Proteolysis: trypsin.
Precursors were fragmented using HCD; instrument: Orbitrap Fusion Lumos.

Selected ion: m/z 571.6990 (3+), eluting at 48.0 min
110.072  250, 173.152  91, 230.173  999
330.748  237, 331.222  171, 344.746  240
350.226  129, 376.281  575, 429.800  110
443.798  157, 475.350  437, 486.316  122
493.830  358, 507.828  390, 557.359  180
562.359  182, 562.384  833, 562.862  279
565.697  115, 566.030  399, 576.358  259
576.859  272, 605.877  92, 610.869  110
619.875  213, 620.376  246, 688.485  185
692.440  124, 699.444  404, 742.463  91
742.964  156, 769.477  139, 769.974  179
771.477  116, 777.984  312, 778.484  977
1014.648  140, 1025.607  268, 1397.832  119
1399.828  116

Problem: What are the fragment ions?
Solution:
376.281,y1+ +K[TMT6plex]
475.350,y2+ +V
562.384,y3+ +S
699.444,y4+ +H
350.226,y4++
1025.607,y7+ +PTQ
331.222,b1+ +[TMT6plex]-T
688.485,b2+ +K[TMT6plex]
344.746,b2++
443.798,b4++ +PT
1014.648,b5+ +Q
507.828,b5++
576.358,b6++ +H
619.875,b7++ +S
610.869,b7-H2O++
565.697,p-H2O+++
566.030,p-NH3+++
110.072,H immonium
230.173,tag ion
576.859,b6++ M+1
620.376,b7++ M+1

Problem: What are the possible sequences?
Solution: [TMT6plex]-TK[TMT6plex]PTQHSVK[TMT6plex], probability 0.99

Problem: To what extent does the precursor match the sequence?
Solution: We calculate m/z 571.6924, so the error is +11.6 ppm.

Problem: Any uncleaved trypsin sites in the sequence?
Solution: There are none.